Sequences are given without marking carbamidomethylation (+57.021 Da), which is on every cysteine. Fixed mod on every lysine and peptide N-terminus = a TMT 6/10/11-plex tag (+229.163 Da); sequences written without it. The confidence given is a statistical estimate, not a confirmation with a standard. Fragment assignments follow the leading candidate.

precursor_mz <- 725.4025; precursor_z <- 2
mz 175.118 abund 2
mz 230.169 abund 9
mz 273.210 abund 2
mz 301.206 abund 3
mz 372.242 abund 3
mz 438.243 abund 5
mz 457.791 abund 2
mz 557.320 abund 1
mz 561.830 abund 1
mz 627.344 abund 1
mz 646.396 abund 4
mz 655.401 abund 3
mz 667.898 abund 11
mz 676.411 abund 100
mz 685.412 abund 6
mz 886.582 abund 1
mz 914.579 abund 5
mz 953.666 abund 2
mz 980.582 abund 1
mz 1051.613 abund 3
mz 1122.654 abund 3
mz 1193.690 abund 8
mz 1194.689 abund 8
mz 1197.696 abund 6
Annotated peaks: 175.118 y_1, 301.206 b_1, 372.242 b_2, 557.320 b_4, 914.579 b_5, 457.791 b_5 2+, 438.243 y_4-H3PO4, 980.582 y_7-H3PO4, 1051.613 y_8-H3PO4, 273.210 a_1, 886.582 a_5, 676.411 precursor-H3PO4 2+, 230.169 whole tag
Match: AAANKPPS[Phospho]R - near certain
Formula: C54[13C]8H107N16[15N]2O19P; Backbone bonds with an ion: 5 of 8; Protein: adenylate kinase (CHLRE_12g519950v5, A0A2K3D425); Measured neutral mass: 1448.790 Da

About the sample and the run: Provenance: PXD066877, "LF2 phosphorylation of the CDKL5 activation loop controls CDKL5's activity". This sample is of Chlamydomonas reinhardtii origin. Conditions of this sample: method: TMT 6-plex, Q Exactive Plus. The enzyme used for digestion was trypsin. Precursor fragmentation: HCD.